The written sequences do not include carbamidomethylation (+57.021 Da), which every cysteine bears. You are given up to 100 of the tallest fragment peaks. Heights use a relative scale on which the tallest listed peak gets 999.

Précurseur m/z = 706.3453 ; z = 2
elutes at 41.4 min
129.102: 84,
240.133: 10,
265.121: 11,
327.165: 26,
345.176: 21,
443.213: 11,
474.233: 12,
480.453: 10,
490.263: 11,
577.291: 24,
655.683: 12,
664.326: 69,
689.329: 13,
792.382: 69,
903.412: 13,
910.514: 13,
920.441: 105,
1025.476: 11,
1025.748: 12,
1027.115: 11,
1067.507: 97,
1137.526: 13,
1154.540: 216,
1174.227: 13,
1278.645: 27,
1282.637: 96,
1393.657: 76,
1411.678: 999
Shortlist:
1) [+42.0106]-SKSFQQSSLSRD (high, 99%)
Mass error: +1.5 ppm; Matched intensity: 87%; Bond coverage: 9 of 11; Taxon: Homo sapiens; Precursor neutral mass: 1410.676 Da; Residues the ladder does not order: L9-R11
Explained peaks: {"240.133": "b2-H2O+", "327.165": "b3-H2O+", "345.176": "b3+", "474.233": "b4-H2O+", "490.263": "y4+", "577.291": "y5+", "664.326": "y6+", "792.382": "y7+", "903.412": "y8-NH3+", "920.441": "y8+", "1067.507": "y9+", "1137.526": "y10-NH3+", "1154.540": "y10+", "1278.645": "b11+", "1282.637": "y11+", "1411.678": "prec+"}

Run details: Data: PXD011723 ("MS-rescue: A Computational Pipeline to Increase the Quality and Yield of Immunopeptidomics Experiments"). Organism(s): Homo sapiens. Digestion: none; peptides measured without protease treatment. Instrument = Orbitrap Fusion Lumos.